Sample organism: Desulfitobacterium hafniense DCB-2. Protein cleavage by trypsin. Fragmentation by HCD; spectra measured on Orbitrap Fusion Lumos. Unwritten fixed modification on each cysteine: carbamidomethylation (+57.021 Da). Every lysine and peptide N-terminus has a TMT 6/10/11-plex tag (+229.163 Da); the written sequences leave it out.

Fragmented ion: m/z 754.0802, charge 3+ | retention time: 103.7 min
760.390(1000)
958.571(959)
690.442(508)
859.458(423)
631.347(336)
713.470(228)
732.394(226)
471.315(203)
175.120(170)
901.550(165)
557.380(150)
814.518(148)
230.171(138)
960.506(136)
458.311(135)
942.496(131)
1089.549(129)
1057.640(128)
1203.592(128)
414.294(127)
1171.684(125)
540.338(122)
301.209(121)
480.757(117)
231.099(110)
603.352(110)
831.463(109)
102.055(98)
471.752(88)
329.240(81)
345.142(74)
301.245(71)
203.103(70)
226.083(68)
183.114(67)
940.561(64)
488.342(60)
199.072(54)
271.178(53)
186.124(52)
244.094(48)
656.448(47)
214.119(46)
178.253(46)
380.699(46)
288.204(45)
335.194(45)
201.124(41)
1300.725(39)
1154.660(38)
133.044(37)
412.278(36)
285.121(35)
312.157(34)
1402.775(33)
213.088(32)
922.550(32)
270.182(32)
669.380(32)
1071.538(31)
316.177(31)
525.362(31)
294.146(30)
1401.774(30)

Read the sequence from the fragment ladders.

The precursor at m/z 754.0802 with charge 3+ has a neutral mass of 2259.219 Da.

With water plus a proton (19.018) as the starting point, the y ladder from the C-terminus reads:
y1 175.120: +156.102 = R
y2 288.204: +113.084 = L/I
y4 458.311: +170.107 = perhaps A + V, or G + L/I (order unknown)
y5 557.380: +99.069 = V
y6 656.448: +99.068 = V
y7 713.470: +57.022 = G
y8 814.518: +101.048 = T
y9 901.550: +87.032 = S
y10 958.571: +57.021 = G
y11 1057.640: +99.069 = V
y12 1171.684: +114.044 = N
y13 1300.725: +129.041 = E
y14 1401.774: +101.049 = T
Remaining mass between the last y ion and MH+: 858.45 = an unassigned stretch

Series: b; read from: N-terminus; start: a proton (1.007):
b1 301.209: +300.202 = A with the terminal +229.16
b2 414.294: +113.085 = L/I
b3 471.315: +57.021 = G
b4 631.347: +160.032 = C(+57.02)
b5 760.390: +129.043 = E
b6 859.458: +99.068 = V
b7 960.506: +101.048 = T
b8 1089.549: +129.043 = E
b9 1203.592: +114.043 = N

Together the steps give ALGCEVTENVGSTGVV<gap 170.107>LR, with each open stretch written as its mass. L stands for leucine or isoleucine, which have the same mass.

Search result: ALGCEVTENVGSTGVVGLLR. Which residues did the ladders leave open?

GL accounts for the 170.107 gap (calc. 170.106).
Total: 2259.210 Da calculated, 2259.219 Da from the precursor.

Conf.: 99%
Matched peaks:
- y1 +R, 175.12
- y2 +L, 288.20
- y4 +GL, 458.31
- y5 +V, 557.38
- y6 +V, 656.45
- y7 +G, 713.47
- y8 +T, 814.52
- y9 +S, 901.55
- y10 +G, 958.57
- y11 +V, 1057.64
- y12 +N, 1171.68
- y13 +E, 1300.73
- y14 +T, 1401.77
- b1 +A, 301.21
- b2 +L, 414.29
- b3 +G, 471.32
- b4 +C, 631.35
- b5 +E, 760.39
- b6 +V, 859.46
- b7 +T, 960.51
- b8 +E, 1089.55
- b9 +N, 1203.59
- y2-NH3, 271.18
- y10-H2O, 940.56
- y12-NH3, 1154.66
- b7-H2O, 942.50
- b8-H2O, 1071.54
- a4, 603.35
- a5, 732.39
- a6, 831.46
- VT-H2O internal, 183.11
- NV-CO internal, 186.12
- VT internal, 201.12
- TE-CO internal, 203.10
- TE-H2O internal, 213.09
- NV internal, 214.12
- EN-H2O internal, 226.08
- TE internal, 231.10
- EN internal, 244.09
- VGL internal, 270.18
- TEN internal, 345.14
- E immonium, 102.06
- C(cam) immonium, 133.04
- whole tag, 230.17
- y14 13C, 1402.78